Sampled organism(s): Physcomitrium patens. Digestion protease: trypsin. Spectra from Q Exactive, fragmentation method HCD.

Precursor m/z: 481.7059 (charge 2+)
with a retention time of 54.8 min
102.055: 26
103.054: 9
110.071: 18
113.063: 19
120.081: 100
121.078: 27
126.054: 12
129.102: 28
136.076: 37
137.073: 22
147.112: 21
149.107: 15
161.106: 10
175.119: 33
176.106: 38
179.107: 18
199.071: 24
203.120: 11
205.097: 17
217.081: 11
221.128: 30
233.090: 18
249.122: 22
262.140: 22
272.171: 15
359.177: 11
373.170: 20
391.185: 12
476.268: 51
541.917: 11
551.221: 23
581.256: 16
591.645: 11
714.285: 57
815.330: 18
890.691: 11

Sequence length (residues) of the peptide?
7 amino acid residues.

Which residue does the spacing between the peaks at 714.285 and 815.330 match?
The spacing comes out at 101.045. That corresponds to threonine (T), residue mass 101.048.

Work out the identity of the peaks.
120.081 (imm F); 136.076 (imm Y); 175.119 (y1+); 221.128 (a2+); 249.122 (b2+); 551.221 (y4+); 714.285 (y5+); 815.330 (y6+)

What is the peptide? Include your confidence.
FTYTC(+57.02)DR
ID confidence: high

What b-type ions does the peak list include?
b2.

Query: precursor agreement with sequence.
That is an error of +0.9 ppm, since the calculated m/z is 481.7055.

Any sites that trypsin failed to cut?
It has none.